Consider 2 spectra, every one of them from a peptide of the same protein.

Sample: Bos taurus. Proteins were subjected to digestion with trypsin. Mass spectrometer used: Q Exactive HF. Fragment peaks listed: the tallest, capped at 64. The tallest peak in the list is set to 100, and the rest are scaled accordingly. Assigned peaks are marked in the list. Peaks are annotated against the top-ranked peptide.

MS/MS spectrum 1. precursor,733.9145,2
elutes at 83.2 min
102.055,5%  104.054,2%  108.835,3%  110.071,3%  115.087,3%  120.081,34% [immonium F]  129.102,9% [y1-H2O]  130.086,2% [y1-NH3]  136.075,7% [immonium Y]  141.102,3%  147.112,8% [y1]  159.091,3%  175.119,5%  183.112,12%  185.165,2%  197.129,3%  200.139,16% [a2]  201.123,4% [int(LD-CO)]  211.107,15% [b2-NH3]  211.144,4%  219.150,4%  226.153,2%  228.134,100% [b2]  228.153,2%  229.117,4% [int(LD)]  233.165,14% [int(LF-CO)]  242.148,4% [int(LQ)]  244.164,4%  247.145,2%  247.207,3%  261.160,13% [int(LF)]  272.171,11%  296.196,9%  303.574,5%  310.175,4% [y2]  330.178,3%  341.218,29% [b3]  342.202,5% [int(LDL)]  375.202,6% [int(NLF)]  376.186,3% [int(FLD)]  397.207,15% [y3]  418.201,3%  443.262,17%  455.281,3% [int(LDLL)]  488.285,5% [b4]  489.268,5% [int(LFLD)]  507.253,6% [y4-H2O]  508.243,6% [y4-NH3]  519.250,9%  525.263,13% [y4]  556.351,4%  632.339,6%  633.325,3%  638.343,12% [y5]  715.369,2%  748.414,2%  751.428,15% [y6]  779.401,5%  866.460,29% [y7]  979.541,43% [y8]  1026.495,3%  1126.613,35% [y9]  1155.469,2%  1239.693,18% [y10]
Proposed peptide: LNLFLDLLQSYK (99%)

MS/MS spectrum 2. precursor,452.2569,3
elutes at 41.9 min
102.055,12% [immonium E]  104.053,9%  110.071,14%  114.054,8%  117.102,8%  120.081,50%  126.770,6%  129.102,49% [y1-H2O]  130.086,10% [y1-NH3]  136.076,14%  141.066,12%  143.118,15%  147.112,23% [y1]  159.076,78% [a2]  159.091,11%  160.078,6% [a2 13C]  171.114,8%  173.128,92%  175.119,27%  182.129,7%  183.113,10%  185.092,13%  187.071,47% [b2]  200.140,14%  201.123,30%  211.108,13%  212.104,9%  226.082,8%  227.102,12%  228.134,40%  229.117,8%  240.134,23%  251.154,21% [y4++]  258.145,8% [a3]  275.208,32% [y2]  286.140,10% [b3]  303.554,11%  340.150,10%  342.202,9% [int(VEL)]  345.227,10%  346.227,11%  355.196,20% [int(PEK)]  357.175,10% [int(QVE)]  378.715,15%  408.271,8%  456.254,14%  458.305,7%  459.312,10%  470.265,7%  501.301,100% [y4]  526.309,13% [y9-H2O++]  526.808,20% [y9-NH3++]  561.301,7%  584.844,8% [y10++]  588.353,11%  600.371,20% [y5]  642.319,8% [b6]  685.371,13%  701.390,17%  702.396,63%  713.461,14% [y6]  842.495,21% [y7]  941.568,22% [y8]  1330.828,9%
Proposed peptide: DAVQVELVPEKK (99%)

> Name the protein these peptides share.
Sorting nexin-8 (SNX8, Q2KHV6).

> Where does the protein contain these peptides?
DAVQVELVPEKK (70-81), LNLFLDLLQSYK (312-323).

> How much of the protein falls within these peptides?
In residues: 24 of 459, or 5%.